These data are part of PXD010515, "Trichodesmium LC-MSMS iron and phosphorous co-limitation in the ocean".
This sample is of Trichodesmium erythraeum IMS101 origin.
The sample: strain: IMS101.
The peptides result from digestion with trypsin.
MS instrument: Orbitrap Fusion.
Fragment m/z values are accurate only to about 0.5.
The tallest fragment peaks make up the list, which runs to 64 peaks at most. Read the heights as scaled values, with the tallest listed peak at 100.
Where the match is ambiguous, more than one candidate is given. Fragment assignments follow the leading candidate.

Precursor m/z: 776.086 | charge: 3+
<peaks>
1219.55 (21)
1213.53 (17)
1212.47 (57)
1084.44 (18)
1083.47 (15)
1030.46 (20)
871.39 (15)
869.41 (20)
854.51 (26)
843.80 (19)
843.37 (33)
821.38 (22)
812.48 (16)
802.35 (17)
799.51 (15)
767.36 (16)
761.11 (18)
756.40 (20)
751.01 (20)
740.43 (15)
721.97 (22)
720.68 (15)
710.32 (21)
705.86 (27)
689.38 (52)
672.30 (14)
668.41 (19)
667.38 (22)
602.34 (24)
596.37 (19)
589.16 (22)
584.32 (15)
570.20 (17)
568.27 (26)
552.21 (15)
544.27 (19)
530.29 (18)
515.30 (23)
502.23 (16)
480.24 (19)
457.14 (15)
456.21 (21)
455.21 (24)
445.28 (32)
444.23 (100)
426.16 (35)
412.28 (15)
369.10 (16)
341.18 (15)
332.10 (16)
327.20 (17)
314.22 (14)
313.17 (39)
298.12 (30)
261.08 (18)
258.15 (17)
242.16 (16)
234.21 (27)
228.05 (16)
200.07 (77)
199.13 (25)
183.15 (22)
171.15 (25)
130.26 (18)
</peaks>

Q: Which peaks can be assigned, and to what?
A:
| m/z | ion |
|---|---|
| 200.07 | b2+ |
| 234.21 | y2+ |
| 258.15 | y5++ |
| 313.17 | b3+ |
| 426.16 | b4+ |
| 444.23 | y4+ |
| 445.28 | y4+ M+1 |
| 480.24 | b5-NH3+ |
| 515.30 | y5+ |
| 568.27 | b6+ |
| 584.32 | y6-H2O+ |
| 602.34 | y6+ |
| 667.38 | b7+ |
| 672.30 | y7-NH3+ |
| 689.38 | y7+ |
| 705.86 | b14++ |
| 802.35 | y8+ |
| 1030.46 | y10+ |

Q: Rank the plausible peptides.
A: AQLLAAVIEAQGMNNLSSAPLSK
Conf.: 99%
Other contenders: none in contention

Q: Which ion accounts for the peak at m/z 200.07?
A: It is b2+ at m/z 200.07: the first 2 residues (AQ), charge 1+.